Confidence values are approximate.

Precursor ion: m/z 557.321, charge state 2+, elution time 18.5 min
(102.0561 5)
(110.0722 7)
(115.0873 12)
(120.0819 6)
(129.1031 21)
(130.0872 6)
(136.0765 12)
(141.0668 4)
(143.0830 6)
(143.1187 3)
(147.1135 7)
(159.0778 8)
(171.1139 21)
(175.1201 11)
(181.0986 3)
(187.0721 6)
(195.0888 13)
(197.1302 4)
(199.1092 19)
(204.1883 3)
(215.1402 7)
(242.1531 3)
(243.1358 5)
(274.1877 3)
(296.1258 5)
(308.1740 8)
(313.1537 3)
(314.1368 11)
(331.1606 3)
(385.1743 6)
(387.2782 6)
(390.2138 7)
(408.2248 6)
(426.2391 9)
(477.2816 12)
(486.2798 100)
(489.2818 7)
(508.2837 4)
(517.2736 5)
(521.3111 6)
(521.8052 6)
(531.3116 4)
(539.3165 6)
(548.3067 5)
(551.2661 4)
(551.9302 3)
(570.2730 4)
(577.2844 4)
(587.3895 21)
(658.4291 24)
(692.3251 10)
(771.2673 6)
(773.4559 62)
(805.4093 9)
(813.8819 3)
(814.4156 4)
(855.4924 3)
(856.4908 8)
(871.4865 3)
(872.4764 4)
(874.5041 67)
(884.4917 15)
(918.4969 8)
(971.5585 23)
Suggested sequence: AAPTDATVLVR
Probability: 99%
Alternative assignments: none close
Modified residues: none
Chemical formula: C48H84N14O16
Theoretical neutral mass: 1112.6190 Da
Explained intensity: 64%
What each peak is:
- y(1) +R, 175.12
- y(2) +V, 274.19
- y(3) +L, 387.28
- y(5) +TV, 587.39
- y(6) +A, 658.43
- y(7) +D, 773.46
- y(8) +T, 874.50
- y(9) +P, 971.56
- y(9)²⁺, 486.28
- y(10)²⁺ +A, 521.81
- b(2) +AA, 143.08
- y(8)-H2O, 856.49
- y(9)-H2O²⁺, 477.28
- a(2), 115.09
- precursor-H2O²⁺, 548.31
- internal DA-CO, 159.08
- internal PT-CO, 171.11
- internal PT-H2O, 181.10
- internal DA, 187.07
- internal PT, 199.11
- internal PTD-H2O, 296.13
- internal PTD, 314.14
- internal APTD, 385.17

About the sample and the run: The sample: material: cells; genotype: wild type; treatment: electron donor: ethanol; dose: 20 mM; medium: sulfate basal medium with cobalt and vitamin B12; time: mid-exponential phase. Proteolysis was carried out with trypsin. Fragmentation by HCD; spectra measured on Orbitrap Exploris 480.